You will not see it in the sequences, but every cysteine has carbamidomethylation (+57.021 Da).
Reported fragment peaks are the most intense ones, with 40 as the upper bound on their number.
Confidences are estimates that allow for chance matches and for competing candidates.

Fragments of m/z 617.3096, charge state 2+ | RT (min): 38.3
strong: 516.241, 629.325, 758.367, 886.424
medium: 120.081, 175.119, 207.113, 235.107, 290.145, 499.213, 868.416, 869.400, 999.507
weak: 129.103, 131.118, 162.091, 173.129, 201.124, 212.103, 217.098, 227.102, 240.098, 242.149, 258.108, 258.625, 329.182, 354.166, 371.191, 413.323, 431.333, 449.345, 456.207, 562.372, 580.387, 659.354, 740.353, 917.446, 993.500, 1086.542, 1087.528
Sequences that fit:
1) FSIQEIPEDR 0.99
PTMs: none | Chemical formula: C54H84N14O19 | Precursor mass error: +0.8 ppm | Protein match: Uncharacterized protein LOC724126 (724126, A0A7M7LI86) | Protein positions: 37-46
Annotated peaks: 120.081 = Imm-F, 173.129 = internal-SI-CO, 175.119 = y1, 201.124 = internal-SI, 207.113 = a2, 217.098 = b2-H2O, 227.102 = internal-PE, 235.107 = b2, 240.098 = internal-QE-H2O, 242.149 = internal-IQ, 258.108 = internal-QE, 290.145 = y2, 329.182 = internal-SIQ, 371.191 = internal-IQE, 499.213 = y4-NH3, 516.241 = y4, 629.325 = y5, 740.353 = y6-H2O, 758.367 = y6, 868.416 = y7-H2O, 869.400 = y7-NH3, 886.424 = y7, 999.507 = y8, 1086.542 = y9

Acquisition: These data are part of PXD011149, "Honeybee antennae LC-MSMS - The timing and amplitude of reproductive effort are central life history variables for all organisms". Organism: Apis mellifera. Protease used: trypsin. MS instrument: Q Exactive.